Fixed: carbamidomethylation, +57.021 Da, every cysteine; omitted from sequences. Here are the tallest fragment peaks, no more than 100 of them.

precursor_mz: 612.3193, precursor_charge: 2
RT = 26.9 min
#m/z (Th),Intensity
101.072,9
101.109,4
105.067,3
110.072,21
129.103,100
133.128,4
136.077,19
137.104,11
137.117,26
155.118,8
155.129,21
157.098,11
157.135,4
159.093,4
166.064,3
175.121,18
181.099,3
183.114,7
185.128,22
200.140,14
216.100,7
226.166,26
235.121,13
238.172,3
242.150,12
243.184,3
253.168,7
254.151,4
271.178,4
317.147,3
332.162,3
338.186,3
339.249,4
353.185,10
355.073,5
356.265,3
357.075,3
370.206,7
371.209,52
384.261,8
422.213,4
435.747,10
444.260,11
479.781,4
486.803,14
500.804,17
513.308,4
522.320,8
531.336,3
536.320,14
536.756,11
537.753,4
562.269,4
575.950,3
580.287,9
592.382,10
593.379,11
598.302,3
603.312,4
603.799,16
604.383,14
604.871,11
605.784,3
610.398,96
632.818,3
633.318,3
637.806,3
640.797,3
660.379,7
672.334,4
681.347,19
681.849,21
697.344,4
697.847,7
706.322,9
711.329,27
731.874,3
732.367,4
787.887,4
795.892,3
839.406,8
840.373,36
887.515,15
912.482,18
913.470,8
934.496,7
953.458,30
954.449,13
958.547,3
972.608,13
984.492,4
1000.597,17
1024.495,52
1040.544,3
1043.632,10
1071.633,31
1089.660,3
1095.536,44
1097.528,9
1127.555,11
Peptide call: KAALEMQNYR
Reliability: 99%
Modifications: none
Molecular formula: C52H86N16O16S
Explained intensity: 26%
Protein's organism: Homo sapiens
Matched peaks:
175.121  y(1)
338.186  y(2)
580.287  y(4)
711.329  y(5)
840.373  y(6)
953.458  y(7)
1024.495  y(8)
1095.536  y(9)
200.140  b(2)
271.178  b(3)
384.261  b(4)
513.308  b(5)
183.114  b(2)-NH3
253.168  b(3)-H2O
254.151  b(3)-NH3
101.109  a(1)
243.184  a(3)
356.265  a(4)
603.312  precursor-H2O++
603.799  precursor-NH3++
101.072  imm(Q)
136.077  imm(Y)

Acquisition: Sample source (organism): Homo sapiens. The sample: extract: whole proteome; method: triplex SILAC (light/medium/heavy), basic reversed-phase fractionation, Q Exactive; silac mix: light DMSO, medium lenalidomide 1 uM, heavy lenalidomide 10 uM; fraction: 19. Peptides were generated by digestion with trypsin. Ions fragmented via HCD.